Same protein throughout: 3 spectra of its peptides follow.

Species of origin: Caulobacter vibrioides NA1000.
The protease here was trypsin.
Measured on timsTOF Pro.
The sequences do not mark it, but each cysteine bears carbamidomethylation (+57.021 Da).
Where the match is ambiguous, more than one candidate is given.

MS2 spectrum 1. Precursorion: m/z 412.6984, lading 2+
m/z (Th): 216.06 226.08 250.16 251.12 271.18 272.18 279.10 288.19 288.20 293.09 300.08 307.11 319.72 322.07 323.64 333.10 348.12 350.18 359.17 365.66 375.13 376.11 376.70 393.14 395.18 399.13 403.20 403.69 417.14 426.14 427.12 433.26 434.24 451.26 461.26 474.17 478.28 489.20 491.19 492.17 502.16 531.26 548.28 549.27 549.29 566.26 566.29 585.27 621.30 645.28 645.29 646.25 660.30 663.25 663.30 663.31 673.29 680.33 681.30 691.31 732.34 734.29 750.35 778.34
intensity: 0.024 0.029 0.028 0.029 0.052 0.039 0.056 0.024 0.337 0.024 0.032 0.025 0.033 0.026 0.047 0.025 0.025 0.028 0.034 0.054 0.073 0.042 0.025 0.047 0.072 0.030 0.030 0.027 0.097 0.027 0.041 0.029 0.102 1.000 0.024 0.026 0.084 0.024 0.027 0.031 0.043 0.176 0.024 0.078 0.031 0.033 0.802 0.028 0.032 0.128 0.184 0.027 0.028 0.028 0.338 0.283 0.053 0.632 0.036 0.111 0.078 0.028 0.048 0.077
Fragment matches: y3 = 451.26, y4 = 566.29, y5 = 680.33, y2 = 288.20, y5-17 = 663.31, y3-17 = 434.24, y4-17 = 549.27, y2-17 = 271.18, y6-17 = 750.35, internal NDY = 393.14, y3-18 = 433.26, p-18^2 = 403.69, y4-18 = 548.28
Sequence: GSNDYLR - 95%

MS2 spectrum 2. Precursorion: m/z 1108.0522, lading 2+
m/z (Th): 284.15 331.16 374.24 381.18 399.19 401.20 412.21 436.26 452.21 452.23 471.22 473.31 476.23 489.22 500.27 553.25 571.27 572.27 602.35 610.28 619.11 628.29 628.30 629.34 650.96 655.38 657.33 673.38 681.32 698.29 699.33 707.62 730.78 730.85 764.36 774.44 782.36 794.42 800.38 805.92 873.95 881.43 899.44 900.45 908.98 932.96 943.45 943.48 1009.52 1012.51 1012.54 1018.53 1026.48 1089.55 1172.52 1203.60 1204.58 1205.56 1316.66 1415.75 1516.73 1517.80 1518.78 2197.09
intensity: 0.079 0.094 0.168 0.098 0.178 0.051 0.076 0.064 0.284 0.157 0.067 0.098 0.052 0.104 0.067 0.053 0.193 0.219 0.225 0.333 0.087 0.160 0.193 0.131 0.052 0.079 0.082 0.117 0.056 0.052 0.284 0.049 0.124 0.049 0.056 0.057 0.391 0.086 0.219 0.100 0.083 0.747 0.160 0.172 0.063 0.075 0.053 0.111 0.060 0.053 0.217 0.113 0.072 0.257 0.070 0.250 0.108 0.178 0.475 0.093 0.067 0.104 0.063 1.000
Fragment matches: b10-18 = 881.43, y12 = 1316.66, b9-18 = 782.36, b7-18 = 610.28, b5-18 = 452.21, b8 = 699.33, y11 = 1203.60, y5 = 602.35, b9 = 800.38, b11 = 1012.54, b6 = 571.27, b4 = 399.19, y18-17^2 = 900.45, y3 = 374.24, b7 = 628.29, b10 = 899.44, y6 = 673.38, y19-18^2 = 943.48, b4-18 = 381.18, y4 = 473.31, internal TGAT = 331.16, y13 = 1415.75, y15^2 = 794.42, a3 = 284.15, y6-18 = 655.38, y18^2 = 908.98, y7 = 774.44, b8-18 = 681.32, b6-18 = 553.25
Sequence: [Gln->pyro-Glu]-QSLSATGATVLDADQTAEVLNK - 99%

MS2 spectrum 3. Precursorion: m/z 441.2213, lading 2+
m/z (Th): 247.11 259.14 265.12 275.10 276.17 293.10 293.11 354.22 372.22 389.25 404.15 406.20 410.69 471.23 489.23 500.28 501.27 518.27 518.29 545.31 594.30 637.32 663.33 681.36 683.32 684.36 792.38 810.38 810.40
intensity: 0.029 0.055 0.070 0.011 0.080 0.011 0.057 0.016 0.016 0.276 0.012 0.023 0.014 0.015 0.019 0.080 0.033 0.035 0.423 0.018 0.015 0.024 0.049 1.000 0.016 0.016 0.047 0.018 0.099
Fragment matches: y5 = 681.36, y4 = 518.29, y3 = 389.25, y6 = 810.40, y4-18 = 500.28, y2 = 276.17, internal EY-28 = 265.12, internal EY = 293.11, y2-17 = 259.14, y6-18 = 792.38, y4-17 = 501.27, internal YEI = 406.20, y3-17 = 372.22, internal EY-18 = 275.10
Sequence: AEYEITR - 99%

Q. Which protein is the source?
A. TonB-dependent receptor (CCNA_00858, A0A0H3C6P3).

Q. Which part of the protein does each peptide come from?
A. QSLSATGATVLDADQTAEVLNK (223-244), AEYEITR (330-336), GSNDYLR (463-469).

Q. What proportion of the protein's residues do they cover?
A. The sequence coverage is 36 of 737 residues, equal to 5%.